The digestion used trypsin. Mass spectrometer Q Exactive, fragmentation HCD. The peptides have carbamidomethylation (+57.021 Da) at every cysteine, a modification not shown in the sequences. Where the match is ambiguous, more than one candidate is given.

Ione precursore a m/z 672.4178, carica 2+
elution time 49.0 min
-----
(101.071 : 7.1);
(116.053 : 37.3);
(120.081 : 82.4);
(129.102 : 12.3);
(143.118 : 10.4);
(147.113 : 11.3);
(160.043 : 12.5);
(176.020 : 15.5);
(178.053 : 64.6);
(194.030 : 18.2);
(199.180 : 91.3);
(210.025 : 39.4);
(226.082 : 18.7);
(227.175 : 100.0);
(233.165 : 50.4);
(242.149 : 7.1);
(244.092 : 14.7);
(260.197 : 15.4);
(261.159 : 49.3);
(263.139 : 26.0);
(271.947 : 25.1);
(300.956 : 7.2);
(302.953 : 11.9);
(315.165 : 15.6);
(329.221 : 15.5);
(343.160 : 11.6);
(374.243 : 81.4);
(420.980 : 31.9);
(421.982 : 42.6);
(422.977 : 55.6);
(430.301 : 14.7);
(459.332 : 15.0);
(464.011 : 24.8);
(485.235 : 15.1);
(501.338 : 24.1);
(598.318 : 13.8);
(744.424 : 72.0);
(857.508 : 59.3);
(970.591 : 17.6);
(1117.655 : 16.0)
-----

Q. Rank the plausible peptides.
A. LLFLLGADAGLIK - 0.99

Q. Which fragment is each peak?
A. y1 (147.11), y2 (260.20), y4 (430.30), y5 (501.34), y8 (744.42), y9 (857.51), y10 (970.59), y11 (1117.66), b2 (227.18), b3 (374.24), y1-H2O (129.10), a2 (199.18), LF-CO internal (233.17), LGA internal (242.15), GAD internal (244.09), LF internal (261.16), Imm-F (120.08)

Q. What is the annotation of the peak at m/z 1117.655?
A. The ion observed at m/z 1117.655 is y11. It represents the last 11 residues (FLLGADAGLIK), charge 1+.

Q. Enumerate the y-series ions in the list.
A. y1, y2, y4, y5, y8, y9, y10 and y11.

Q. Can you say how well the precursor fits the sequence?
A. -1.0 ppm, based on a calculated m/z of 672.4185.

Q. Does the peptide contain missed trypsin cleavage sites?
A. None were missed.